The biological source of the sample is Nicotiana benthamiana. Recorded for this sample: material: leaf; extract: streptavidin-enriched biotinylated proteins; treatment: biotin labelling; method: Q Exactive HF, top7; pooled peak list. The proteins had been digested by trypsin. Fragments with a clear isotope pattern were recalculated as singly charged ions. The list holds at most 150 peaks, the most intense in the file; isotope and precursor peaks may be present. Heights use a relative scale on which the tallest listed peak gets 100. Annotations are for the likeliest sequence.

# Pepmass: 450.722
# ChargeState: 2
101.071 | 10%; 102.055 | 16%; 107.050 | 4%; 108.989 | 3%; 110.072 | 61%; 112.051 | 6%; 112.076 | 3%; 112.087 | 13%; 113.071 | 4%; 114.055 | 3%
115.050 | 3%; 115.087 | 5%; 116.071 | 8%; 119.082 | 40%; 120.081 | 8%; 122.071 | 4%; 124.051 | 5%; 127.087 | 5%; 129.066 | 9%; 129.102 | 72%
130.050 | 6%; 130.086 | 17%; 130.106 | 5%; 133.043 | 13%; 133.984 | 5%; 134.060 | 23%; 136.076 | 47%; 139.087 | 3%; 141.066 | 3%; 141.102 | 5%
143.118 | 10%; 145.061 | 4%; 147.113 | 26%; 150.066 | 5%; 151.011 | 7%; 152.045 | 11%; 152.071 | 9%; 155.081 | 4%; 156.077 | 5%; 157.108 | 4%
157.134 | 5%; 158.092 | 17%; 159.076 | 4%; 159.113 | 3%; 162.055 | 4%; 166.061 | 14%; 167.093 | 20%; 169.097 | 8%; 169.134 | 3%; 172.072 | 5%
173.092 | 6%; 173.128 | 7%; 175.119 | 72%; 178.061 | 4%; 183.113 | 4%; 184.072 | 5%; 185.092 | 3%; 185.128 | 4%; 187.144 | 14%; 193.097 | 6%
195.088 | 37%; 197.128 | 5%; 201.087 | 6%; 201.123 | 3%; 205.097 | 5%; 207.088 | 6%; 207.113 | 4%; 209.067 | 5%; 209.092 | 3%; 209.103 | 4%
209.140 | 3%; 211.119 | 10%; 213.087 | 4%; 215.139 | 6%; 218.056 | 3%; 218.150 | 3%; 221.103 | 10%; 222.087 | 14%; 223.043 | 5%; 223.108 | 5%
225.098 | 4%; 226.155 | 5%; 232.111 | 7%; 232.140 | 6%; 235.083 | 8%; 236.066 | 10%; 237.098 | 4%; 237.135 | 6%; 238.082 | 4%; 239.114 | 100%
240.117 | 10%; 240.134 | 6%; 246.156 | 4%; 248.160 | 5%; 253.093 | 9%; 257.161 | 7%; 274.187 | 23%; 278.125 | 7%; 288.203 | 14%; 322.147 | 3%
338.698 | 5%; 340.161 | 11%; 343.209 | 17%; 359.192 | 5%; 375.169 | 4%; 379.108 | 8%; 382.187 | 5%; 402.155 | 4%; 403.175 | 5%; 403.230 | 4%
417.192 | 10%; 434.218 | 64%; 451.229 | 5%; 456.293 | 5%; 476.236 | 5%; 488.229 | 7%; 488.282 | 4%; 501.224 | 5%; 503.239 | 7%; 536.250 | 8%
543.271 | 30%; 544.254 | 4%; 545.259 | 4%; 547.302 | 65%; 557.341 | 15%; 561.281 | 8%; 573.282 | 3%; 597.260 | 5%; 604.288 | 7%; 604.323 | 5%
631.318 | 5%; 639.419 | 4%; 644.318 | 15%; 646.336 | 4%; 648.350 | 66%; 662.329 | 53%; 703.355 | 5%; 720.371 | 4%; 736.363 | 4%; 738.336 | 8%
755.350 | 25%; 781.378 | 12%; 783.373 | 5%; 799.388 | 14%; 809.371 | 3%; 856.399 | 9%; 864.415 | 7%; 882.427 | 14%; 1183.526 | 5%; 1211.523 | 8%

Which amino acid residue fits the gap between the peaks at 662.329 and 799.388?
Between the peaks lies a gap of 137.059, matching histidine (H), for which the residue mass is 137.059.

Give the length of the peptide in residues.
Length: 7 residues.

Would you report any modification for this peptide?
Yes. Modification(s): carbamidomethylation on C5.

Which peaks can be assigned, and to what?
| m/z | ion |
|---|---|
| 175.12 | y1 +R |
| 274.19 | y2 +V |
| 434.22 | y3 +C(cam) |
| 547.30 | y4 +L |
| 662.33 | y5 +D |
| 799.39 | y6 +H |
| 239.11 | b2 +TH |
| 157.11 | y1-H2O |
| 158.09 | y1-NH3 |
| 257.16 | y2-NH3 |
| 417.19 | y3-NH3 |
| 644.32 | y5-H2O |
| 781.38 | y6-H2O |
| 221.10 | b2-H2O |
| 211.12 | a2 |
| 110.07 | imm(H) |
| 112.09 | imm(R-NH3) |
| 133.04 | imm(C(cam)) |
| 240.12 | b2 M+1 |

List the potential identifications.
THDLC(cam)VR 99%

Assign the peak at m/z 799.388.
The peak at m/z 799.388 is the ion y6, which here means the last 6 residues (HDLCVR), charge 1+.